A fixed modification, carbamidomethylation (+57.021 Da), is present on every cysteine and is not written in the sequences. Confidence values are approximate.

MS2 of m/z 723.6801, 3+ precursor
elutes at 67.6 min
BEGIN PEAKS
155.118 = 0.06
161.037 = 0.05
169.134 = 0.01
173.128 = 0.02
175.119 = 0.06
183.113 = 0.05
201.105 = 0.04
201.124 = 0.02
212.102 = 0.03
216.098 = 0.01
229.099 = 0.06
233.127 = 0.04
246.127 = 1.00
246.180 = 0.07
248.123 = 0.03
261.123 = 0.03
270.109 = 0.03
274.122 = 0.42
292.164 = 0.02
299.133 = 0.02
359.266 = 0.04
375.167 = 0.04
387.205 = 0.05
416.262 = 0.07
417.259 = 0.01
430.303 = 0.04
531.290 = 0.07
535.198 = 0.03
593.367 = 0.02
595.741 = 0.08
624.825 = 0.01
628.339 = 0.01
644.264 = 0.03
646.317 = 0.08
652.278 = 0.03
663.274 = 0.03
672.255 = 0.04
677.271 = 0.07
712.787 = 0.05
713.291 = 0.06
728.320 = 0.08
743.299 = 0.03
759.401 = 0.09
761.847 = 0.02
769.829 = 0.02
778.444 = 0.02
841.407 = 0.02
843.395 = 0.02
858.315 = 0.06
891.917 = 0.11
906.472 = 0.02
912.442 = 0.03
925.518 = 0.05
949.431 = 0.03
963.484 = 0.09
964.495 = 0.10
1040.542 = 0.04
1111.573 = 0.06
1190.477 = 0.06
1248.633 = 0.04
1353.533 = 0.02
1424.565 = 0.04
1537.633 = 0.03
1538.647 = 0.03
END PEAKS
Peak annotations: a2 = 246.127, b2 = 274.122, y15(2+) = 891.917, y2 = 246.180, y10 = 1111.573, y8 = 925.518, b3 = 387.205, int. PYN = 375.167, y3 = 359.266, y9 = 1040.542, int. PY-CO = 233.127, y4 = 430.303, y11 = 1248.633, int. PYNCH = 672.255, int. PY = 261.123, int. PYNC = 535.198, y7 = 778.444, y13(2+) = 761.847, y5 = 593.367, y14(2+) = 843.395, y11(2+) = 624.825
Best candidate: CIIPYNCHADFGQYALVK (confidence 0.99)
Mods: only the fixed ones; Calculated monoisotopic mass: 2168.0183 Da; Precursor mass error: +0.1 ppm; Cleavages seen: 13 of 17

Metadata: The sample under study is from Dreissena polymorpha. Digestion of the proteins employed trypsin. Note that the instrument was Q Exactive HF.